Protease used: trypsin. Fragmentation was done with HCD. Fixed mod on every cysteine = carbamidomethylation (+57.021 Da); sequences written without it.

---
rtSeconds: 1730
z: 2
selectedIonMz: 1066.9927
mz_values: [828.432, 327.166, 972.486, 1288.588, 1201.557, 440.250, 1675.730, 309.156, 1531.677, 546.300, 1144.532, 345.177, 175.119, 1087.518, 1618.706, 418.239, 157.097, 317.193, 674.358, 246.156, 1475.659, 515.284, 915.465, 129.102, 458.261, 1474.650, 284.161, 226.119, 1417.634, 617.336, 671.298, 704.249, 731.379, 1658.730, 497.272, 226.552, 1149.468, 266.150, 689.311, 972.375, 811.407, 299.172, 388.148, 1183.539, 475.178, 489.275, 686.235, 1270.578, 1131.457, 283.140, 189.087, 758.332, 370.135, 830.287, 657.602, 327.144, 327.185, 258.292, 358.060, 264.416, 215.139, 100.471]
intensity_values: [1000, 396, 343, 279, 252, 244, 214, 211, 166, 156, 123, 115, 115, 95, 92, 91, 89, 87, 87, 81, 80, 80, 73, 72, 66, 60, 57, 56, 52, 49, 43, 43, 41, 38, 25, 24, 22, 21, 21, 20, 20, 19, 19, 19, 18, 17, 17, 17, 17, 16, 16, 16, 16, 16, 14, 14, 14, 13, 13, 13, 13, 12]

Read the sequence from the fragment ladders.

The neutral mass of the precursor (m/z 1066.9927, 2+) is 2131.971 Da.

y ions, from the C-terminus, starting at water plus a proton (19.018):
y1 175.119: +156.101 = R
y2 246.156: +71.037 = A
y3 317.193: +71.037 = A
y4 418.239: +101.046 = T
y5 489.275: +71.036 = A
y6 546.300: +57.025 = G
y7 617.336: +71.036 = A
y8 674.358: +57.022 = G
y9 731.379: +57.021 = G
y10 828.432: +97.053 = P
y11 915.465: +87.033 = S
y12 972.486: +57.021 = G
y13 1087.518: +115.032 = D
y14 1144.532: +57.014 = G
y15 1201.557: +57.025 = G
y16 1288.588: +87.031 = S
y17 1417.634: +129.046 = E
y18 1474.650: +57.016 = G
y19 1531.677: +57.027 = G
y20 1618.706: +87.029 = S
y21 1675.730: +57.024 = G
From the end of the y ladder to the whole peptide (MH+): 457.25 = a gap, not read here

b series read N-terminus first; origin at a proton (1.007):
b 157.097: +156.090 = possibly R, or G + V (order not shown)
b 345.177: +188.080 = possibly G + M, or S + T (order not shown)
b 458.261: +113.084 = L/I
b 515.284: +57.023 = G

What the steps support is [gap 156.090][gap 188.080]LGSGGESGGDGSPGGAGATAAR; they leave the rest open. I and L are not distinguished.

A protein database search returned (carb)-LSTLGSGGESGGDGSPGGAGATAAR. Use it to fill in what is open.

- (carb)-L: calculated 156.090, observed 156.090
- ST: calculated 188.080, observed 188.080
Whole peptide: calculated 2131.973 Da, measured 2131.971.

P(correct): 90%
Annotated peaks:
129.102 a1
157.097 b1
175.119 y1
189.087 ST internal
215.139 TL internal
226.119 b2-18
246.156 y2
283.140 PGGA internal
317.193 y3
327.166 b3-18
345.177 b3
418.239 y4
440.250 b4-18
458.261 b4
489.275 y5
497.272 b5-18
515.284 b5
546.300 y6
617.336 y7
674.358 y8
731.379 y9
811.407 y10-17
828.432 y10
915.465 y11
972.486 y12
1087.518 y13
1144.532 y14
1183.539 y15-18
1201.557 y15
1270.578 y16-18
1288.588 y16
1417.634 y17
1474.650 y18
1475.659 y18 isotope
1531.677 y19
1618.706 y20
1675.730 y21